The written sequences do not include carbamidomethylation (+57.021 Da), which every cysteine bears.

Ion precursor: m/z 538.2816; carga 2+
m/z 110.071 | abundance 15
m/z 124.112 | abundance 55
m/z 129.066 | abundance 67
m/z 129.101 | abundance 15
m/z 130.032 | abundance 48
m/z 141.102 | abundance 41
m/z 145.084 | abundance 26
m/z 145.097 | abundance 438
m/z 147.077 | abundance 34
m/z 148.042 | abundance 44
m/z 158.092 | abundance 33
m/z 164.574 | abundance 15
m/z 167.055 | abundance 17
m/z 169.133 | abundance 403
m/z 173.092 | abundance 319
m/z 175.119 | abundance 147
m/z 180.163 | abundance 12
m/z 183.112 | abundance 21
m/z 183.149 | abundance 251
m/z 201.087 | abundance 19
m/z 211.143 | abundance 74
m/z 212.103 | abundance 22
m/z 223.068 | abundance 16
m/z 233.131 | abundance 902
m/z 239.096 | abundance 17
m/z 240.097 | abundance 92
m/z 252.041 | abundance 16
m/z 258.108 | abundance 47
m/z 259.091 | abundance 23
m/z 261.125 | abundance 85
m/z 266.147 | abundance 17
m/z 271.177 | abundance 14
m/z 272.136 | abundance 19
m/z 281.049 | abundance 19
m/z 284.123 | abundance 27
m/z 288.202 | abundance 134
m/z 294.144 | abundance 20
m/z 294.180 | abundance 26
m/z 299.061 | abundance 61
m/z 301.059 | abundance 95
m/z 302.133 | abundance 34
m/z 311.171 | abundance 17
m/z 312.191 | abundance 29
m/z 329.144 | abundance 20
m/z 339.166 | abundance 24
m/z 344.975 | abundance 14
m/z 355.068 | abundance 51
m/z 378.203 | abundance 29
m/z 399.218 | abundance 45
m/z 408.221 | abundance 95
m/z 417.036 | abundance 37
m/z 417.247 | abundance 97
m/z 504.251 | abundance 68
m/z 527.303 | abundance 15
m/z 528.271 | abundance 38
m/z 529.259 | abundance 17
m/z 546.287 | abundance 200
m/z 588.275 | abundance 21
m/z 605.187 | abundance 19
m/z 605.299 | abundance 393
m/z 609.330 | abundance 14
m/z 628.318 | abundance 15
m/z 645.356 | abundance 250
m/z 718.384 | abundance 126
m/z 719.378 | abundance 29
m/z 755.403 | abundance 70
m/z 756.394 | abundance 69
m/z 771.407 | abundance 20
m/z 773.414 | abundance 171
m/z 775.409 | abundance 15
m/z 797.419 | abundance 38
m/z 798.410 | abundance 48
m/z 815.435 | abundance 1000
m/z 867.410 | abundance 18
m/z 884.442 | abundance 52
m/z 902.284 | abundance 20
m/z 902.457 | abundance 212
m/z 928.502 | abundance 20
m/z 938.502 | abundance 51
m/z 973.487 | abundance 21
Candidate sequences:
1. M[Oxidation]LPITSQNR	98%
Formula: C44H78N14O15S | Calculated monoisotopic mass: 1074.5492 Da
Ion assignments:
ion	m/z
y1	175.119
y4	504.251
y5	605.299
y6	718.384
y7	815.435
y7^2	408.221
b2	261.125
y1-NH3	158.092
y2-NH3	272.136
y5-NH3	588.275
y7-H2O	797.419
y7-NH3	798.410
y7-H2O^2	399.218
b3-CH4SO	294.180
a2	233.131
int. LP-CO	183.149
int. LP	211.143
int. PIT	312.191

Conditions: The proteins underwent trypsin digestion. Instrument: Q Exactive, HCD.